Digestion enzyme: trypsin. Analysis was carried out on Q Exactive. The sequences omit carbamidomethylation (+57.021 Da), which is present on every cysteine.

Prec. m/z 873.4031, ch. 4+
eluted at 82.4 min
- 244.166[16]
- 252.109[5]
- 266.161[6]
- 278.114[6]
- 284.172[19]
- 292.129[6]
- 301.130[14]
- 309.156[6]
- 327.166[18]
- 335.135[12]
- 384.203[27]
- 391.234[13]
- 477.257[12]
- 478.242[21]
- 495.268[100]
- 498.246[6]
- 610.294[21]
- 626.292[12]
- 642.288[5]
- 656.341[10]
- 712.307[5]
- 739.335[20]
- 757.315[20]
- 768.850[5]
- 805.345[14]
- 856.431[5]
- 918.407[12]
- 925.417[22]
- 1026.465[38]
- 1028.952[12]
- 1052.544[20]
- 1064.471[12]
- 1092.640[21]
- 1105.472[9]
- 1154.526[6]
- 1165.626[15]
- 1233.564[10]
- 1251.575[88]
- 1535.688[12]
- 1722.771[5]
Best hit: FVHNCFPYHGYIWNYGALPQTWEDPNHK (0.90)
Chemical formula: C165H216N42O42S
Bonds covered: 13 of 27
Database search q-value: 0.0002
Observed mass: 3489.583 Da
Stretches of unproven order: F1-H3, C5-F6, P7-I12, W13-N14, Y15-L18, P25-N26, H27-K28
Peak identities: 284.17 y2 | 495.27 y4 | 610.29 y5 | 739.34 y6 | 925.42 y7 | 1026.47 y8 | 1154.53 y9 | 1251.58 y10 | 626.29 y10^2+ | 384.20 b3 | 498.25 b4 | 805.35 b6 | 1535.69 b12 | 918.41 b14^2+ | 266.16 y2-H2O | 477.26 y4-H2O | 478.24 y4-NH3 | 1233.56 y10-H2O | 252.11 int HN | 278.11 int NY | 292.13 int YGA | 301.13 int YH | 309.16 int PQT-H2O | 327.17 int PQT | 335.14 int NYG | 642.29 int PQTWE | 757.32 int PQTWED